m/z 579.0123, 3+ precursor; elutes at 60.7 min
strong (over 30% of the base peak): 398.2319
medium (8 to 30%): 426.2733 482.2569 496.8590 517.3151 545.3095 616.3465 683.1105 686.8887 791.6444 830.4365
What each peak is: [(398.2319, "y4"), (545.3095, "y5 +F"), (616.3465, "y6 +A"), (830.4365, "y8 +DV"), (426.2733, "b4")]
Candidate: IAQIIGPVLDVAFPPGK
Probability correct: 90%
Chemical formula: C83H135N19O21; Theoretical neutral mass: 1734.0080 Da; Mass error: +4.1 ppm; Backbone bonds with an ion: 5 of 16; From protein: ATP synthase subunit beta, chloroplastic (atpB, P19366); Neutral mass: 1734.015 Da

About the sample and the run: Source species: Arabidopsis thaliana. Conditions of this sample: strain: Col-0; time: 2.5 weeks growth; medium: soil, 16 hour photoperiod. The sample was digested using trypsin. Spectrometer: Q Exactive.